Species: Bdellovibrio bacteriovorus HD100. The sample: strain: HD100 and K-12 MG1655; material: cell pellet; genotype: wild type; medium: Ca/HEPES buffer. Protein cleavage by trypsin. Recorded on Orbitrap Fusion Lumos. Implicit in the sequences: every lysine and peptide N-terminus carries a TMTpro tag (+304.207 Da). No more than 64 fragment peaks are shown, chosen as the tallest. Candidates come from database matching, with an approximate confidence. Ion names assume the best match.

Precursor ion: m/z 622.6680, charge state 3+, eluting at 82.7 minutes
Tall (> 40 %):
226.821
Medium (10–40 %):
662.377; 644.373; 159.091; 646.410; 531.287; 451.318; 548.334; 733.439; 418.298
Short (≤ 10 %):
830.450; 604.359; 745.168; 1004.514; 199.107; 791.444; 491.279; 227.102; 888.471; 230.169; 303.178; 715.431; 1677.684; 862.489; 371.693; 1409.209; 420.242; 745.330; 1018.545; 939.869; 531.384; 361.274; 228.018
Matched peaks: 159.091 -> imm(W); 418.298 -> b1; 531.287 -> y4; 531.384 -> b2; 644.373 -> y5; 646.410 -> b3; 715.431 -> b4-H2O; 733.439 -> b4; 830.450 -> y6; 862.489 -> b5; 1004.514 -> y8; 1018.545 -> b7-H2O
Potential peptides:
1. ILDSESSWIELNR [high, 99%]
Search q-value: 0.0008; Protein: Uncharacterized protein (Bd1797, Q6MM47); Measured neutral mass: 1864.982 Da; Residues the ladder does not order: E10-R13